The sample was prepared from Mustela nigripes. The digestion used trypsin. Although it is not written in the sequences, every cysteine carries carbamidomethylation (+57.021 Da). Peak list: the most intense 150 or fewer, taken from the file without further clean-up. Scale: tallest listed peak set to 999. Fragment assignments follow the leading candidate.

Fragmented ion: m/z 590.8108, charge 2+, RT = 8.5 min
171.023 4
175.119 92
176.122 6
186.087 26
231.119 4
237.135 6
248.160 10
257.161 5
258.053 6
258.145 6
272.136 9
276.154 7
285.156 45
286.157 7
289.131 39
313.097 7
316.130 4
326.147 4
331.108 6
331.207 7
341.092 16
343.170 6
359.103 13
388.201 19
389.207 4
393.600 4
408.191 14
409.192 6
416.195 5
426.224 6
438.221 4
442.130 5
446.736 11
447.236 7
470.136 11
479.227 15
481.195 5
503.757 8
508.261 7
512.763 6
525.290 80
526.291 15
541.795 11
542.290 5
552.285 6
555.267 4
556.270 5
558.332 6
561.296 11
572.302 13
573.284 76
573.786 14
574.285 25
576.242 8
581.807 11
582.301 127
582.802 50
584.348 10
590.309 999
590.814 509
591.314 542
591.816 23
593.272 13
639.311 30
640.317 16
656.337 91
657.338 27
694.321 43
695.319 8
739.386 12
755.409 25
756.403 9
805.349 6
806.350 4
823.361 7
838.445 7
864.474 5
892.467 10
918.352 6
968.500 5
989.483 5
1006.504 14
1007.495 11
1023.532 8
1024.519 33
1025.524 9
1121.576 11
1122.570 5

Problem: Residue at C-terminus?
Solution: R, that is, arginine.

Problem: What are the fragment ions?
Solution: y(1) = 175.119 | y(3) = 426.224 | y(4) = 525.290 | y(6) = 739.386 | y(9) = 1024.519 | y(9)++ = 512.763 | b(3) = 343.170 | b(6) = 656.337 | b(7) = 755.409 | b(8) = 892.467 | b(8)++ = 446.736 | b(9) = 1006.504 | b(9)++ = 503.757 | y(2)-NH3 = 272.136 | y(4)-NH3 = 508.261 | y(9)-NH3 = 1007.495 | b(3)-NH3 = 326.147 | b(6)-NH3 = 639.311 | b(8)-NH3++ = 438.221 | b(9)-NH3 = 989.483 | a(8) = 864.474 | precursor-H2O++ = 581.807 | precursor-NH3++ = 582.301 | precursor++ = 590.814 | int VH = 237.135 | y(1) isotope = 176.122 | b(8)++ isotope = 447.236 | y(4) isotope = 526.291 | precursor-NH3++ isotope = 582.802 | precursor++ isotope = 591.314 | precursor++ 2nd isotope = 591.816 | b(6)-NH3 isotope = 640.317 | b(6) isotope = 657.338 | y(9) isotope = 1025.524

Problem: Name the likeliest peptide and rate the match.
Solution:
1. RGEVVDVHNR	99%

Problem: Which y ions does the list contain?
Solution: y1, y3, y4, y6 and y9.

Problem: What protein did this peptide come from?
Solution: Protein FAM71A-like (LOC123390008, A0A8U0RRU0, Mustela putorius), residues 172 to 181; the same sequence is also encoded elsewhere (other genes: 4).

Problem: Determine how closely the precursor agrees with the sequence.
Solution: Calc. m/z 590.8127, error -3.2 ppm.